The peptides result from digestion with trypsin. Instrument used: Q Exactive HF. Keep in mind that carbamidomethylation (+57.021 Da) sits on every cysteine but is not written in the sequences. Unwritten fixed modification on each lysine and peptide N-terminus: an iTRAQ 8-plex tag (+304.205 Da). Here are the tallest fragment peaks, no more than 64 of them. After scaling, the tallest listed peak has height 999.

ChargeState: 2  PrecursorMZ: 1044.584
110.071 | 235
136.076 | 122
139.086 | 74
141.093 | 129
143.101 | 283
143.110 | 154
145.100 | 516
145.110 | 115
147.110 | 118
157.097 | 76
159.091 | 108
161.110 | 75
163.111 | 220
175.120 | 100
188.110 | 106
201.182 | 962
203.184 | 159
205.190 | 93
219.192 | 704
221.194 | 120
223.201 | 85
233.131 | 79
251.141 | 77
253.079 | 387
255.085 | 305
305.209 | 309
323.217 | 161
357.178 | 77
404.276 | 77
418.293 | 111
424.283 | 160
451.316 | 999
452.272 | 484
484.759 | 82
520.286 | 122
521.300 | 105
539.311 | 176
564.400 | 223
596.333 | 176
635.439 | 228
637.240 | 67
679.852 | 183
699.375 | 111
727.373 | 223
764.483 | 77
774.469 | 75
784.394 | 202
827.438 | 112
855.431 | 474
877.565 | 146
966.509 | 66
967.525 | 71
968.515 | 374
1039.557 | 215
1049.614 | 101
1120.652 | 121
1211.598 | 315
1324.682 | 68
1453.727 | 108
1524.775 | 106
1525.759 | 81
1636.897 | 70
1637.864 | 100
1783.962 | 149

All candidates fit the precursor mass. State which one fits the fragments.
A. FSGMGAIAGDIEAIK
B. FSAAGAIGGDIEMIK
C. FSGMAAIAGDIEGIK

The answer is A. Matching the b and y ions to the spectrum gives 19 for A, 6 for B and 8 for C.

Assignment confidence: very high, 99%
Ion assignments: 357.18 is internal IAGD; 424.28 is a1; 451.32 is y1; 521.30 is b2-H2O; 539.31 is b2; 564.40 is y2; 596.33 is b3; 635.44 is y3; 699.38 is a4; 727.37 is b4; 764.48 is y4; 784.39 is b5; 827.44 is a6; 855.43 is b6; 877.57 is y5; 968.52 is b7; 1039.56 is b8; 1049.61 is y7; 1120.65 is y8; 1211.60 is b10; 1324.68 is b11; 1453.73 is b12; 1524.78 is b13; 1636.90 is y14